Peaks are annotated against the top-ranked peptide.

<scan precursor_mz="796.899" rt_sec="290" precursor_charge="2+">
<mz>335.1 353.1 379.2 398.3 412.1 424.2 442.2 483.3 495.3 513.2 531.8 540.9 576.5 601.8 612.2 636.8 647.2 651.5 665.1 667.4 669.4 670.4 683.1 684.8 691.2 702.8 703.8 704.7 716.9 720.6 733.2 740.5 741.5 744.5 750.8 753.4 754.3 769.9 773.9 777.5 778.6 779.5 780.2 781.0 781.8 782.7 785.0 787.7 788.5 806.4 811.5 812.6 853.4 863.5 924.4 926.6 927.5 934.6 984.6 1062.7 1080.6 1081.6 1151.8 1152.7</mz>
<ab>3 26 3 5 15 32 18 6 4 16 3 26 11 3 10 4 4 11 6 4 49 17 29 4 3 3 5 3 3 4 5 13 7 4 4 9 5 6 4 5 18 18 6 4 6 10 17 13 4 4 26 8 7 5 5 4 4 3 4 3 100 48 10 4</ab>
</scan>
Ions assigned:
- b4-H2O+, 353.1
- b5-H2O+, 424.2
- b5+, 442.2
- b6-H2O+, 495.3
- b6+, 513.2
- y11++, 540.9
- y12++, 576.5
- y13++, 612.2
- y6-H2O+, 651.5
- b8+, 667.4
- y6+, 669.4
- y6+ iso1, 670.4
- y7+, 740.5
- precursor-H2O++, 787.7
- y8+, 811.5
- y8+ iso1, 812.6
- b10+, 853.4
- b11+, 924.4
- y9+, 926.6
- y11+, 1080.6
- y11+ iso1, 1081.6
- y12+, 1151.8
- y12+ iso1, 1152.7
Proposed peptide: (pyro)-QSATAAPGDAAPPAEKK
Probability correct: 0.99
Next best: none
PTMs: cyclisation to pyroglutamate on the N-terminus
Molecular formula: C68H109N19O25
Calculated mass: 1591.7842 Da
Explained intensity: 64%
Cleavages seen: 7 of 16
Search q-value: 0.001
Source protein: Serine/threonine-protein phosphatase 1 regulatory subunit 10 (Ppp1r10, Q80W00)
Position in protein: 246-262
Neutral mass: 1591.783 Da
Residues whose order the peaks leave open: Q1-T4, P7-G8, P12-K17

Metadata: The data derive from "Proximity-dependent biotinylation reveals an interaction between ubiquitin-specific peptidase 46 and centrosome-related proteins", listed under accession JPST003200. Organism of origin: Mus musculus. Streptavidin pull-down of biotinylated proteins, SDS-PAGE cut into 15 slices per lane, in-gel trypsin digestion; nanoLC C18 with LTQ-Orbitrap Velos Pro, top-12 data-dependent ion-trap CID, Mascot search. Protease for the digest: trypsin. Fragments were measured at unit resolution, so match them within 0.5 m/z.